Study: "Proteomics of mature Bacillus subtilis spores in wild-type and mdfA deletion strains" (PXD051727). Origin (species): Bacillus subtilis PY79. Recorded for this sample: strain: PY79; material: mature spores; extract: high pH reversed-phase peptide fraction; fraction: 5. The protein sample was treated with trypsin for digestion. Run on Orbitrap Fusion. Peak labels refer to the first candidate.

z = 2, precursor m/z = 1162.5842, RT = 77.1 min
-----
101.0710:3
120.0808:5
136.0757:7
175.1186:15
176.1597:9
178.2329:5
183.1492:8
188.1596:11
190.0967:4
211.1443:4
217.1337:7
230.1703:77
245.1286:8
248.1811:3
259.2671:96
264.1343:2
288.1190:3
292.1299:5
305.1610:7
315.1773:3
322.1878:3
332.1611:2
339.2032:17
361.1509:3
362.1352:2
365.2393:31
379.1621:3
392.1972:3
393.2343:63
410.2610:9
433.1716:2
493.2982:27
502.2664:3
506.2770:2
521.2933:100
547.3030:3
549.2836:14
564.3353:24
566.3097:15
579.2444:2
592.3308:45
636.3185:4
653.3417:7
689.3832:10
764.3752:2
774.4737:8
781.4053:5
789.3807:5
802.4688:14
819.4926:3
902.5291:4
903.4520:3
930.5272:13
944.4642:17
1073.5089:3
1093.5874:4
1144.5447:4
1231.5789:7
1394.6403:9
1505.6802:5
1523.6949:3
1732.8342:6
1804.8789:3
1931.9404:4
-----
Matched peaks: {"175.1186": "y1+", "322.1878": "y2+", "566.3097": "y4+", "653.3417": "y5+", "781.4053": "y6+", "944.4642": "y7+", "1073.5089": "y8+", "1144.5447": "y9+", "1231.5789": "y10+", "1394.6403": "y11+", "1732.8342": "y14+", "1931.9404": "y16+", "393.2343": "b1+", "521.2933": "b2+", "592.3308": "b3+", "689.3832": "b4+", "802.4688": "b5+", "930.5272": "b6+", "1093.5874": "b7+", "305.1610": "y2-NH3+", "549.2836": "y4-NH3+", "636.3185": "y5-NH3+", "764.3752": "y6-NH3+", "1505.6802": "y12-NH3+", "365.2393": "a1+", "493.2982": "a2+", "564.3353": "a3+", "774.4737": "a5+", "902.5291": "a6+", "183.1492": "internal-PI-CO", "211.1443": "internal-PI", "217.1337": "internal-PF-CO", "245.1286": "internal-PF", "264.1343": "internal-QY-CO", "288.1190": "internal-SAE", "292.1299": "internal-QY", "332.1611": "internal-SPF", "339.2032": "internal-PIQ", "361.1509": "internal-QYS-H2O", "379.1621": "internal-QYS", "392.1972": "internal-PFF", "502.2664": "internal-PIQY", "101.0710": "immonium Q", "120.0808": "immonium F", "136.0757": "immonium Y", "230.1703": "cleaved tag"}
Possible sequences:
1) (+229.16)-YQAPIQYSAEYQSPFFR - 0.99
Molecular formula: C107[13C]4H155N24[15N]O30; Calculated mass: 2323.1476 Da; Share of listed intensity explained: 79%; Bond coverage: 15 of 16; Protein: Putative sporulation-specific glycosylase YdhD (ydhD, O05495); Species: Bacillus subtilis; Precursor neutral mass: 2323.154 Da